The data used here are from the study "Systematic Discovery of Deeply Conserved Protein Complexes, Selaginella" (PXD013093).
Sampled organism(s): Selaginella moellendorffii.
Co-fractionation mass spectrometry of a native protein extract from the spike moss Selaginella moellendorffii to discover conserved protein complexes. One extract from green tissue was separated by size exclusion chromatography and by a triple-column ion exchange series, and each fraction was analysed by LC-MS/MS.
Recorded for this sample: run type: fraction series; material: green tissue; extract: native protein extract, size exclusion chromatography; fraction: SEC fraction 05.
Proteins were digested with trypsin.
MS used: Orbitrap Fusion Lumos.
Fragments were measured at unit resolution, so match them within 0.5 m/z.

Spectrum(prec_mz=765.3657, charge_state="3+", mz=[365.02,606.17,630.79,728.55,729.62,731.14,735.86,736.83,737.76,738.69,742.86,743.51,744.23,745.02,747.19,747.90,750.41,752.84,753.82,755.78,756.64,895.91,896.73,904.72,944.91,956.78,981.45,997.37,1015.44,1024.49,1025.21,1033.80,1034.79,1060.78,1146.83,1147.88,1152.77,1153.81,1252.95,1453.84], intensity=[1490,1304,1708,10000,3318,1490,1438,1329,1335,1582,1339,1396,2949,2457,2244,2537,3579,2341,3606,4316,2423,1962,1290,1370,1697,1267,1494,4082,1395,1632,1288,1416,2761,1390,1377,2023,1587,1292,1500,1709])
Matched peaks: {"y6++": 365.02, "y6": 728.55, "y6 iso1": 729.62, "y18++": 997.37, "b20++": 1060.78}
Potential peptides: {"AETPGDSTSLDYTDLPNTQIR": 0.60}